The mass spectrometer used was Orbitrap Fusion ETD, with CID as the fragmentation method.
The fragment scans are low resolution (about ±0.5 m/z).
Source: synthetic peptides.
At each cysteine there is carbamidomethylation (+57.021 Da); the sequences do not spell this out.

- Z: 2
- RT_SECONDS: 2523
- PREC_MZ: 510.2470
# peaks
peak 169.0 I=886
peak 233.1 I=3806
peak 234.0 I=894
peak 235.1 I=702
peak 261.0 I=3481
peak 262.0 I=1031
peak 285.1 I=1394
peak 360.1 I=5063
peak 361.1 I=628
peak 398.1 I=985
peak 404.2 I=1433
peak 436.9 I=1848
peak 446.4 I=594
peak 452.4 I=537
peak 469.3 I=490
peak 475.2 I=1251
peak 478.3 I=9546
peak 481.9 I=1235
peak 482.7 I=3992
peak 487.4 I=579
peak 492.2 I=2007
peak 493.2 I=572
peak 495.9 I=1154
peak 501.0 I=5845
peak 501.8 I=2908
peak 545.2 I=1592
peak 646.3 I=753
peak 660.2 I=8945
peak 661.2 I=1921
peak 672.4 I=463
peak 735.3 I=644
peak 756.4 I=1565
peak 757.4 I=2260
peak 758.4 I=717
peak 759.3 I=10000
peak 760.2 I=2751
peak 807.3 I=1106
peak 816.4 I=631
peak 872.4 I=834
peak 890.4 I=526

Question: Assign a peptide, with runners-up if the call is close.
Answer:
#1 M[+15.9949]LVDFLHE: 99%

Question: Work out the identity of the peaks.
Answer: [(759.3, "y6"), (660.2, "y5"), (501.0, "precursor-18(2+)"), (360.1, "b3"), (233.1, "a2"), (261.0, "b2"), (760.2, "y6 13C"), (661.2, "y5 13C"), (436.9, "y7(2+) or b7(2+)"), (545.2, "y4"), (285.1, "y2"), (475.2, "b4"), (398.1, "y3"), (872.4, "y7 or b7"), (735.3, "b6"), (361.1, "b3 13C")]